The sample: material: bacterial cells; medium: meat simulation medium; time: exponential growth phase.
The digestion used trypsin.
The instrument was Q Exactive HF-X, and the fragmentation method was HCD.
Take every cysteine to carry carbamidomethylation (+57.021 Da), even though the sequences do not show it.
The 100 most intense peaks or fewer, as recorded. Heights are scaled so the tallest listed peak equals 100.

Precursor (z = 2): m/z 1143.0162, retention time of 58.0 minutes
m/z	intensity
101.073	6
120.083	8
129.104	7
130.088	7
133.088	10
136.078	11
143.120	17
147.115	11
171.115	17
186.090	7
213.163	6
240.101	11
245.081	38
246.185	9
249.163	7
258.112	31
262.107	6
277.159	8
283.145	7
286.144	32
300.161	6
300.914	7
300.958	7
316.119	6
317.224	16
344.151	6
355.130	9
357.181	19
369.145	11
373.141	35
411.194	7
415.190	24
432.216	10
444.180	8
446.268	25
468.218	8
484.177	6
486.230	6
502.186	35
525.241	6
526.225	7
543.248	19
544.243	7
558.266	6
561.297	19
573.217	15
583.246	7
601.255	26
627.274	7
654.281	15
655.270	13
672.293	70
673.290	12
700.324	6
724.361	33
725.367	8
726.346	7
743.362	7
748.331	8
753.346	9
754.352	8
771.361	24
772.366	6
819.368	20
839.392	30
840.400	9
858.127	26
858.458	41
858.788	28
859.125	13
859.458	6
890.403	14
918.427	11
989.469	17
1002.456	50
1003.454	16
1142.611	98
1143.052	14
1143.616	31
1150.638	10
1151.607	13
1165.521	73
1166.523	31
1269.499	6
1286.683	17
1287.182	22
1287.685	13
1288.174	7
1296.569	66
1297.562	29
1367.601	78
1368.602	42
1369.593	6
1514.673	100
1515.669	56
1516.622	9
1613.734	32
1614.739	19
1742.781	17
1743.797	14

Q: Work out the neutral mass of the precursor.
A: The calculation (m/z − 1.00728) × 2 returns 2284.018 Da.

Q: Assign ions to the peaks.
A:
101.07 Imm-Q
120.08 Imm-F
129.10 y1-H2O
130.09 y1-NH3
136.08 Imm-Y
143.12 a2
147.12 y1
171.12 b2
240.10 int EQ-H2O
245.08 int DE
246.19 y2
258.11 int EQ
286.14 b3
300.16 int EAV
316.12 int DEA
317.22 y3
344.15 int VDE
355.13 int DEQ-H2O
357.18 int QEV
373.14 int DEQ
415.19 b4
446.27 y4
486.23 int EQEV
502.19 int DEQE
525.24 b5-H2O
526.23 b5-NH3
543.25 b5
561.30 y5
654.28 b6-H2O
655.27 b6-NH3
672.29 b6
724.36 y6
725.37 y6 13C
753.35 b7-H2O
754.35 b7-H2O 13C
771.36 b7
772.37 b7 13C
839.39 y7
840.40 y7 13C
918.43 b8
989.47 b9
1002.46 y8
1003.45 y8 13C
1165.52 y9
1166.52 y9 13C
1296.57 y10
1297.56 y10 13C
1367.60 y11
1368.60 y11 13C
1514.67 y12
1515.67 y12 13C
1613.73 y13
1614.74 y13 13C
1742.78 y14
1743.80 y14 13C

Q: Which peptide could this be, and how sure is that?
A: AVDEQEVFAMYYDYDEAVK - secure

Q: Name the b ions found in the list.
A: b2, b3, b4, b5, b6, b7, b8 and b9.

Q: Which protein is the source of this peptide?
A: RNA helicase transcriptional accessory protein (tex, A0A1D2LP95, Brochothrix thermosphacta), residues 198 to 216.

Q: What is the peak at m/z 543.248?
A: Identity of m/z 543.248: b5 - the first 5 residues (AVDEQ), charge 1+.

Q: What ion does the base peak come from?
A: m/z 1514.673, ion y12, the last 12 residues (FAMYYDYDEAVK), charge 1+.